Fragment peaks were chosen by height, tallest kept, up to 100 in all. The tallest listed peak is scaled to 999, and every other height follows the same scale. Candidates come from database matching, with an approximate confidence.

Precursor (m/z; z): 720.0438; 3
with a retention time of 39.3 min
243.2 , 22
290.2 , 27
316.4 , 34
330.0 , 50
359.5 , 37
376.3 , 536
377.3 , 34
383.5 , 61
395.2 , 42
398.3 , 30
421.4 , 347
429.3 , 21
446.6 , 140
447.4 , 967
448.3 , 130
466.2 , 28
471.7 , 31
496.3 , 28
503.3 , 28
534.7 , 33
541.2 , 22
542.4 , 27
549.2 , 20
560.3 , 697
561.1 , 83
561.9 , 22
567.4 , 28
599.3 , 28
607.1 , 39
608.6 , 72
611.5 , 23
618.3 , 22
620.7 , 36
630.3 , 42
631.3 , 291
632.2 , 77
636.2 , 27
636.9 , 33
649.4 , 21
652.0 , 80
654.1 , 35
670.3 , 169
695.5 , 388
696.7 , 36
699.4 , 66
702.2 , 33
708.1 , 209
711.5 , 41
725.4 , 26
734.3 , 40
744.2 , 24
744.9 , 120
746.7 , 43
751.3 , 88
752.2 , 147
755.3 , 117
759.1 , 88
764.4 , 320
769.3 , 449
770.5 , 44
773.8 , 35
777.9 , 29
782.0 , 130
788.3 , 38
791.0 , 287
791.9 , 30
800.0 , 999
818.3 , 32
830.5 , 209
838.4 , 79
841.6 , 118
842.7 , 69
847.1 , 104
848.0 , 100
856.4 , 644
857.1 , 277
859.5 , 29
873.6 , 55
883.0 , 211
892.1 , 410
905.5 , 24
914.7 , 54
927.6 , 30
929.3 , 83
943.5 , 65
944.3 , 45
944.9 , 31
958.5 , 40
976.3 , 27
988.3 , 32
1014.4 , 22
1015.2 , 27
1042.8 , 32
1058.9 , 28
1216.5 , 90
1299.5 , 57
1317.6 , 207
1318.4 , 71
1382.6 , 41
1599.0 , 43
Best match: NGASPNEVSSDGTTPLAIAK[TMT6plex]
Match confidence: near certain
Modifications: a TMT 6/10/11-plex tag on K20
Formula: C88[13C]4H153N24[15N]O34
Precursor error: -1.0 ppm
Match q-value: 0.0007
Taxon: Homo sapiens
Marked peaks: 376.3: y1; 447.4: y2; 560.3: y3; 631.3: y4; 841.6: y6; 421.4: y6++; 652.0: y11++; 695.5: y12++; 744.9: y13++; 958.5: y17++; 243.2: b3; 541.2: b6; 670.3: b7; 769.3: b8; 943.5: b10; 1216.5: b13; 1317.6: b14; 708.1: b15++; 764.4: b16++; 800.0: b17++; 892.1: b19++; 429.3: y2-H2O; 542.4: y3-H2O; 751.3: b8-H2O; 752.2: b8-NH3; 838.4: b9-H2O; 549.2: b12-H2O++; 755.3: b16-H2O++; 791.0: b17-H2O++; 883.0: b19-H2O++; 856.4: b9 or b18++; 377.3: y1 iso1; 448.3: y2 iso1; 561.1: y3 iso1; 632.2: y4 iso1; 770.5: b8 iso1; 842.7: y6 iso1; 1318.4: b14 iso1

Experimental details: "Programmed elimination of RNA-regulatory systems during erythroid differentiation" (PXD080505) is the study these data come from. Species in the dataset: Homo sapiens and Mus musculus. Sample conditions: material: sorted blood reticulocytes; method: TMT multiplexed, SPS-MS3 with FAIMS; fraction: BPRP fraction 09. Peptides were generated by digestion with trypsin. Fragmentation = CID. Fragment m/z values are accurate only to about 0.5.